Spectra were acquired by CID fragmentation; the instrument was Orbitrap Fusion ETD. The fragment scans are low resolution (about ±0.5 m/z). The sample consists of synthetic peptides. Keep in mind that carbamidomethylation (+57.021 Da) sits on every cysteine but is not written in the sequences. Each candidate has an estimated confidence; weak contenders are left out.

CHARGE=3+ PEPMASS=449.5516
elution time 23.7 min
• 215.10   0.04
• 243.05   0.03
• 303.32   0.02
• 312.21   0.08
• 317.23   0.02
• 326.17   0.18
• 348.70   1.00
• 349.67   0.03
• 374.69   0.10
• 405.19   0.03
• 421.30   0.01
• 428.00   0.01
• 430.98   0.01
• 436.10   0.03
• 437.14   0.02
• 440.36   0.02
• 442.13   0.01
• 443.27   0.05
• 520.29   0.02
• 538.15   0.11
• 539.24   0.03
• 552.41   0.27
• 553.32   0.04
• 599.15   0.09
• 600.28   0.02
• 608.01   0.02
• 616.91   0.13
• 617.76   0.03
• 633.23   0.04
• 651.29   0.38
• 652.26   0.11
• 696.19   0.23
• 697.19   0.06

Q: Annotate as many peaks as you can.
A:
- 348.70: y5 2+
- 651.29: b6
- 696.19: y5
- 326.17: b6 2+
- 652.26: b6 iso1
- 538.15: b5
- 374.69: b7 2+
- 599.15: y4
- 697.19: y5 iso1
- 633.23: b6-H2O
- 436.10: y3
- 405.19: y6 2+
- 539.24: b5 iso1
- 317.23: b6-H2O 2+
- 600.28: y4 iso1

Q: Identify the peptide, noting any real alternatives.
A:
1. IHTGELPYECK (confidence 99%)

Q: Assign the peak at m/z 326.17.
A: m/z 326.17 = b6 2+; the first 6 residues (IHTGEL), charge 2+.

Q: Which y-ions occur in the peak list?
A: y3, y4, y5 and y6.

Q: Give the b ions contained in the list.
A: b5, b6 and b7.